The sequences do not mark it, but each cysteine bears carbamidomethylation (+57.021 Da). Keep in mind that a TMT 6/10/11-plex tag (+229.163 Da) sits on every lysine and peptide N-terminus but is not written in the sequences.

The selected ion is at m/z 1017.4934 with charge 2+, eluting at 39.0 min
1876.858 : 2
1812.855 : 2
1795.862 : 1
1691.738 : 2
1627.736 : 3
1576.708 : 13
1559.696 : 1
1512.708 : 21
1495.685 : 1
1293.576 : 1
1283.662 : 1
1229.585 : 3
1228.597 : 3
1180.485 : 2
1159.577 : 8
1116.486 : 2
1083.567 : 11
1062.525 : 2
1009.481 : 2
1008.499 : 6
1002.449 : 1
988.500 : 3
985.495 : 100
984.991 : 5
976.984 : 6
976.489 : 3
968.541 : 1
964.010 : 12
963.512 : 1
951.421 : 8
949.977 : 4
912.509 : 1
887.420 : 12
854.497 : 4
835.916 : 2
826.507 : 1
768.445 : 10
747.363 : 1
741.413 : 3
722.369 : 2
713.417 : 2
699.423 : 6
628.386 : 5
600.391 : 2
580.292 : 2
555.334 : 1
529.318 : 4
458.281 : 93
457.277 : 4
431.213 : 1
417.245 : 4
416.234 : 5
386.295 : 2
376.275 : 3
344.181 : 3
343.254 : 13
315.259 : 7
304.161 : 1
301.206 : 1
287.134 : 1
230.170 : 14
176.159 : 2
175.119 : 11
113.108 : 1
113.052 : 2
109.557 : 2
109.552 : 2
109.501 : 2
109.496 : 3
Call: IDPWLNDGM[Oxidation]NSEIER (prob. 99%)
Modified residues: oxidation on M9
Elemental formula: C84[13C]4H137N22[15N]O30S
Monoisotopic mass: 2032.9727 Da
Precursor mass error: -0.2 ppm
Intensity explained: 71%
Backbone bonds with an ion: 11 of 14
Precursor neutral mass: 2032.972 Da
Residues the ladder does not order: G8-M9, N10-E12
Explained peaks:
- y1, 175.119
- y2, 304.161
- y3, 417.245
- y6, 747.363
- y8, 951.421
- y10, 1180.485
- y11, 1293.576
- y13, 1576.708
- y14, 1691.738
- b1, 343.254
- b2, 458.281
- b3, 555.334
- b4, 741.413
- b5, 854.497
- b6, 968.541
- b7, 1083.567
- y2-17, 287.134
- y8-64, 887.420
- y9-64, 1002.449
- y10-64, 1116.486
- y13-64, 1512.708
- y14-64, 1627.736
- b14-64, 1795.862
- a1, 315.259
- a4, 713.417
- a5, 826.507
- p-64^2, 985.495
- cleaved tag, 230.170

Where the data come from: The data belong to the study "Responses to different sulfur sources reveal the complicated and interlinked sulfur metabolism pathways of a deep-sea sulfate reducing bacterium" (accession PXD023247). The sample is from Oceanidesulfovibrio marinus. Enzymatic digestion was performed using trypsin. Acquisition: HCD on Q Exactive Plus.